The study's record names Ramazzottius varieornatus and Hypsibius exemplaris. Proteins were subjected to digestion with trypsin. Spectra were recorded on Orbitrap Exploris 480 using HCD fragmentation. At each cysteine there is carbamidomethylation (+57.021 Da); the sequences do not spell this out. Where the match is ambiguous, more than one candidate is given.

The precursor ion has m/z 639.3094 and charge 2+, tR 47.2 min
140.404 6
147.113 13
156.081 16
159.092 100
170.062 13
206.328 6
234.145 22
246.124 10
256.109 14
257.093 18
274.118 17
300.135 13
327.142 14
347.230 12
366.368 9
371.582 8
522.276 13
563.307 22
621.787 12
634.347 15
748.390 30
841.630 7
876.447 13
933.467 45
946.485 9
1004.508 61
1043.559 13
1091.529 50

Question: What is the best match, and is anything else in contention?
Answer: WSAGQNASELSK, firm

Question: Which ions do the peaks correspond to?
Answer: y1 147.113, immonium W 159.092, y2 234.145, a2 246.124, b2-H2O 256.109, b2 274.118, b3-H2O 327.142, y3 347.230, y5 563.307, y6 634.347, y7 748.390, y8 876.447, y9 933.467, y10 1004.508, y11 1091.529

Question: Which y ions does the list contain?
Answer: y1, y2, y3, y5, y6, y7, y8, y9, y10 and y11.

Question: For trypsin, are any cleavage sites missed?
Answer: No missed cleavages.

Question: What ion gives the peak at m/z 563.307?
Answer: m/z 563.307 = y5; the last 5 residues (SELSK), charge 1+.